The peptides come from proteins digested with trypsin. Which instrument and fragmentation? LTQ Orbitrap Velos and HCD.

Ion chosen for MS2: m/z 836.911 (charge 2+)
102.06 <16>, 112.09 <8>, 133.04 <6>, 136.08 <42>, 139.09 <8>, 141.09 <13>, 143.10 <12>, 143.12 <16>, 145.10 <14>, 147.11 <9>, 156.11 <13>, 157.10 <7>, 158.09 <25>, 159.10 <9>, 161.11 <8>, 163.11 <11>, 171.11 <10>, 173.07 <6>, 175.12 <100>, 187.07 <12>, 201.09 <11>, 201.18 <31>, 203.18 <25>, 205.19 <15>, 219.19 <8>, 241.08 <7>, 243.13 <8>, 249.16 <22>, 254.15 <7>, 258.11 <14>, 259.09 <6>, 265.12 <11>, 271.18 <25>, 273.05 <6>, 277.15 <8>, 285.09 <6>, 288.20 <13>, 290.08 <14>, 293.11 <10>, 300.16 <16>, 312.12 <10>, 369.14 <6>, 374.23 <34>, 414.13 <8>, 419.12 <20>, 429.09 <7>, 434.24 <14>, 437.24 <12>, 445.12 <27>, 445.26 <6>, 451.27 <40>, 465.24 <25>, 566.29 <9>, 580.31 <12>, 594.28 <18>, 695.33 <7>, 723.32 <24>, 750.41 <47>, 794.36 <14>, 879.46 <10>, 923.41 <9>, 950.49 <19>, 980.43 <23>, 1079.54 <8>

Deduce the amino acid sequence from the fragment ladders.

The neutral mass is 1671.807 Da for the 2+ precursor at m/z 836.911.

y ions: C-terminus first, starting mass water plus a proton (19.018):
y1 175.12: +156.10 = R
y2 288.20: +113.08 = L/I
y3 451.27: +163.07 = Y
y4 580.31: +129.04 = E
y6 750.41: +170.10 = possibly A + V, or G + L/I
y7 879.46: +129.05 = E
y8 950.49: +71.03 = A
y9 1079.54: +129.05 = E
Remainder from the last y ion to MH+: 593.27 = possibly C(+57.02) + E, after taking off the terminal +304.21

Starting from a proton (1.007), the b series reads from the N-terminus:
b1 465.24: +464.23 = C(+57.02) with the terminal +304.21
b2 594.28: +129.04 = E
b3 723.32: +129.04 = E
b4 794.36: +71.04 = A
b5 923.41: +129.05 = E
b6 980.43: +57.02 = G

Given the precursor mass, the b ion at 980.43 and the y ion at 580.31 break bonds that are 113.08 apart: L/I

[iTRAQ8plex]-C[Carbamidomethyl]EEAEGIEYLR is the matched peptide, and its calculated mass is 1671.808 Da. The steps do not tell L from I, so the letters chosen there are not shown by the ladders.

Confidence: 0.99
Assignments:
y1: 175.12
y2: 288.20
y3: 451.27
y4: 580.31
y6: 750.41
y7: 879.46
y8: 950.49
y9: 1079.54
b1: 465.24
b2: 594.28
b3: 723.32
b4: 794.36
b5: 923.41
b6: 980.43
y1-NH3: 158.09
y2-NH3: 271.18
y3-NH3: 434.24
a1: 437.24
a2: 566.29
a3: 695.33
internal GI-CO: 143.12
internal GI: 171.11
internal EG: 187.07
internal EA: 201.09
internal EE-H2O: 241.08
internal IE: 243.13
internal YL-CO: 249.16
internal AEG: 258.11
internal EE: 259.09
internal EY-CO: 265.12
internal YL: 277.15
internal EY: 293.11
internal EGI: 300.16
Imm-E: 102.06
Imm-R-NH3: 112.09
Imm-C(cam): 133.04
Imm-Y: 136.08